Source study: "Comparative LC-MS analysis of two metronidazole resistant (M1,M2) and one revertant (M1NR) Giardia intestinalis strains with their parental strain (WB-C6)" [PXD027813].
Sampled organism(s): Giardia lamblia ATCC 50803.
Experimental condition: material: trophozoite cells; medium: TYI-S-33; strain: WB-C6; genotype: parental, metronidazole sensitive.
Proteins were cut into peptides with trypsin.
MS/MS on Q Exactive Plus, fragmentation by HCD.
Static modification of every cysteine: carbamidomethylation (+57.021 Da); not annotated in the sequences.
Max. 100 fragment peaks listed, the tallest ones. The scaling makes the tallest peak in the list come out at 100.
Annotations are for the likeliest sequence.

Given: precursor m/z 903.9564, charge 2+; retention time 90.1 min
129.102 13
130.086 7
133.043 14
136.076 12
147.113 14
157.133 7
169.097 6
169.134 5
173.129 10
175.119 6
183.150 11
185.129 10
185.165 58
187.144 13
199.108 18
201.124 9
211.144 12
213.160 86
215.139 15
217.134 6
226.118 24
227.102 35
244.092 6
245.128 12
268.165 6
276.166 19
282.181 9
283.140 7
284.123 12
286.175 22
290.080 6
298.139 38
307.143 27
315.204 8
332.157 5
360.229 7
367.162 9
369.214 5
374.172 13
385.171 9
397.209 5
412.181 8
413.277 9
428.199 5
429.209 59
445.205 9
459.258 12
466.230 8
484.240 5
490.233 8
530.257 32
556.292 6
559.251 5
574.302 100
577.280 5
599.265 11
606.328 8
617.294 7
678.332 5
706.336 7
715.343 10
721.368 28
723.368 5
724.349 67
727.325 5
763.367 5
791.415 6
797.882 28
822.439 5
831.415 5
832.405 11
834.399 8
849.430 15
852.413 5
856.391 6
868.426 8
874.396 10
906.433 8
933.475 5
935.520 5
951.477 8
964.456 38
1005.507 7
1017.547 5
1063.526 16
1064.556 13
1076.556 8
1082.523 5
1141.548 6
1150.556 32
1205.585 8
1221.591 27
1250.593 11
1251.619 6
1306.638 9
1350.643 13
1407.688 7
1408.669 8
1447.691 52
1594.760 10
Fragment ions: 147.11 y1 +K; 307.14 y2 +C; 574.30 y5 +PGL; 721.37 y6 +F; 849.43 y7 +Q; 964.46 y8 +D; 1063.53 y9 +V; 1150.56 y10 +S; 1221.59 y11 +A; 1350.64 y12 +E; 1447.69 y13 +P; 724.35 y13^2; 1594.76 y14 +F; 797.88 y14^2; 213.16 b2 +VI; 360.23 b3 +F; 129.10 y1-H2O; 130.09 y1-NH3; 832.41 y7-NH3; 715.34 y13-H2O^2; 185.17 a2; 199.11 int. PE-CO; 217.13 int. FP-CO; 227.10 int. PE; 244.09 int. DQ; 245.13 int. FP; 268.17 int. PGL; 298.14 int. PEA; 374.17 int. FPE; 385.17 int. PEAS; 428.20 int. PGLC; 445.21 int. FPEA; 484.24 int. PEASV; 490.23 int. VDQF; 599.27 int. PEASVD; 133.04 immonium C(cam)
Rank 1: VIFPEASVDQFPGLCK
Confidence: firm, 99%
Mods: only the fixed ones | Monoisotopic mass: 1805.9022 Da | Precursor mass error: -2.2 ppm | Explained intensity: 59% | Bonds covered: 12 of 15 | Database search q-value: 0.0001 | Protein match: Uncharacterized protein (GL50803_0016602, A8B942) | Protein's organism: Giardia intestinalis | Observed mass: 1805.898 Da
Probably mixed in: CCATMECCEVCPADVFDFPSGAK [z=3] - 459.26 y5; 606.33 y6; 868.43 y8; 1082.52 y10